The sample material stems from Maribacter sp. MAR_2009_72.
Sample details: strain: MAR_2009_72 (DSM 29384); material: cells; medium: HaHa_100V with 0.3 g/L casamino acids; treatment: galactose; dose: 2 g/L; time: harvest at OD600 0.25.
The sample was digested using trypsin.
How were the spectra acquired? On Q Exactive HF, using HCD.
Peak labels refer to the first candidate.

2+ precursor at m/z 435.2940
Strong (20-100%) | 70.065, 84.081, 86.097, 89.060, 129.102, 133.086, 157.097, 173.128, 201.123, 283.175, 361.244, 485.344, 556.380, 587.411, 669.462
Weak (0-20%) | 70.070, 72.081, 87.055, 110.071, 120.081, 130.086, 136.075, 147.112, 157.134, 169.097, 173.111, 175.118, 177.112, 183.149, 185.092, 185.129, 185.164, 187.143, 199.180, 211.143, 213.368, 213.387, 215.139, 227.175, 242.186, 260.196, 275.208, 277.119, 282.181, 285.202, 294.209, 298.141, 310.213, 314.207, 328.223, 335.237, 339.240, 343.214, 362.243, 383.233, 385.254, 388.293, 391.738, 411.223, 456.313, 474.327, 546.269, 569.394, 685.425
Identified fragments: 147.112 y1 | 275.208 y2 | 388.293 y3 | 485.344 y4 | 556.380 y5 | 669.462 y6 | 335.237 y6(2+) | 201.123 b2 | 314.207 b3 | 362.243 b7(2+) | 129.102 y1-H2O | 130.086 y1-NH3 | 173.128 a2 | 157.134 int LA-CO | 169.097 int AP | 183.149 int PL-CO | 185.129 int LA | 199.180 int LL-CO | 211.143 int PL | 227.175 int LL | 242.186 int LK | 282.181 int LAP | 339.240 int PLK | 70.065 immonium P | 84.081 immonium K-NH3 | 86.097 immonium L/I
Possible sequences:
- SLLAPLKK, 99%
Formula: C41H76N10O10 | Calculated monoisotopic mass: 868.5746 Da | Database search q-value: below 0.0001